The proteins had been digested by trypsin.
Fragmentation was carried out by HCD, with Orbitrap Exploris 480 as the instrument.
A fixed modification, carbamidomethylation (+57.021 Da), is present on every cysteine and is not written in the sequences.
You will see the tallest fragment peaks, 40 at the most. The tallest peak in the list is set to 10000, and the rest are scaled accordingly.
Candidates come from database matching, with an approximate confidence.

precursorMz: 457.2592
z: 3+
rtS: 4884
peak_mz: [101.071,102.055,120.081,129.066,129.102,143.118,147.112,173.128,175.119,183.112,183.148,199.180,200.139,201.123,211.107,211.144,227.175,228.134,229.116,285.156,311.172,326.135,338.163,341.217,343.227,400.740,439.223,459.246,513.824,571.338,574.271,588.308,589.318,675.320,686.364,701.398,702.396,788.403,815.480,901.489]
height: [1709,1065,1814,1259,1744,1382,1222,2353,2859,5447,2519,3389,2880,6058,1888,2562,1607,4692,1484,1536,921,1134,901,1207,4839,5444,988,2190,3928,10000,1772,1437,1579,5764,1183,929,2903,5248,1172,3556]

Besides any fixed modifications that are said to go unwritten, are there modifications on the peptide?
None to report.

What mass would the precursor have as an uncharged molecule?
M = (m/z − 1.00728) × 3 = 1368.756 Da.

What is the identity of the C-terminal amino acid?
The residue is arginine (R).

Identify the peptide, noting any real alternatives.
1. AGLNILLTDFHR 99%

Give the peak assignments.
675.320 y5, 788.403 y6, 901.489 y7, 175.119 y1, 459.246 y3, 120.081 immonium F, 574.271 y4, 101.071 a2, 589.318 b11-H2O²⁺, 285.156 internal GLN, 129.066 b2, 341.217 internal LNI, 338.163 y5²⁺

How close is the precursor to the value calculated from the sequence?
The deviation from the calculated m/z of 457.2577 is +3.2 ppm.